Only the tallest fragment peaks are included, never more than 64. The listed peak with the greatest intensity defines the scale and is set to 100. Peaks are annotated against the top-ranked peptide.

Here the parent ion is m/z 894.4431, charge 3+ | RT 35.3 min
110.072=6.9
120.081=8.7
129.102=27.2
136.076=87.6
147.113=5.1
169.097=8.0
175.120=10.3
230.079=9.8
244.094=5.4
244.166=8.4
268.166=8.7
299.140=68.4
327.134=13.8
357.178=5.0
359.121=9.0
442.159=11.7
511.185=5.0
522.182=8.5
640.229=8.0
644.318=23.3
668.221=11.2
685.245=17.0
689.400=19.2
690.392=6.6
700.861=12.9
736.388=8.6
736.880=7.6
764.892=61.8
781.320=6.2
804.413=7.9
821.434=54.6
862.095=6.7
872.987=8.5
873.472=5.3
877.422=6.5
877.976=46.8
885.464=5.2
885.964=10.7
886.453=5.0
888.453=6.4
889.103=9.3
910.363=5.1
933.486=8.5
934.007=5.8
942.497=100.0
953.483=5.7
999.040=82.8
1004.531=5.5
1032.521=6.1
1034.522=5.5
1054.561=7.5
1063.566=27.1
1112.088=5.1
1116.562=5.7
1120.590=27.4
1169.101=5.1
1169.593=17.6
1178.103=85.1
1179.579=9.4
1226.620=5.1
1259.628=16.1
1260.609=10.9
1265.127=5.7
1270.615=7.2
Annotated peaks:
| m/z | ion |
|---|---|
| 942.497 | y17++ |
| 136.076 | immonium Y |
| 1178.103 | y21++ |
| 999.040 | y18++ |
| 299.140 | a2 |
| 764.892 | y14++ |
| 821.434 | y15++ |
| 877.976 | y16++ |
| 1120.590 | y20++ |
| 1063.566 | y19++ |
| 644.318 | y11++ |
| 689.400 | y6 |
| 1169.593 | y21-NH3++ |
| 685.245 | b5 |
| 1259.628 | y22++ |
| 327.134 | b2 |
| 700.861 | y12++ |
| 442.159 | b3 |
| 668.221 | b5-NH3 |
| 175.120 | y1 |
| 230.079 | int. DN |
| 359.121 | int. DNE |
| 736.388 | y13++ |
| 522.182 | int. YDNE |
| 933.486 | y17-H2O++ |
| 804.413 | y7 |
| 1054.561 | y19-H2O++ |
| 1270.615 | y11-NH3 |
| 888.453 | precursor-H2O+++ |
| 244.094 | int. NE |
| 910.363 | b7-NH3 |
| 1112.088 | y20-NH3++ |
| 1169.101 | y21-H2O++ |
| 357.178 | int. NEI |
Putative peptide: YYDNEIEIIGAIPRDDDLSVSQR [0.99]
Elemental formula: C116H181N31O42 | Monoisotopic mass: 2680.2980 Da | Error: +3.5 ppm | Cleavages seen: 15 of 22 | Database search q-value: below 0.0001 | Source protein: Cobyrinic acid a,c-diamide synthase:Cobyrinic acid a,c-diamide synthase CbiA (cbiA, Q6LX74) | Location: 68-90 | Precursor neutral mass: 2680.307 Da

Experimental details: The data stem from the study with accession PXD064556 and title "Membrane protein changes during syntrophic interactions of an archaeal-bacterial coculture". The study's record names Nitratidesulfovibrio vulgaris str. Hildenborough and Methanococcus maripaludis S2. Conditions of this sample: treatment: monoculture; material: whole cells; medium: CCMA medium, anaerobic, 37 °C; time: stationary phase. Digestion: trypsin. How were the spectra acquired? On Orbitrap Exploris 480, using HCD.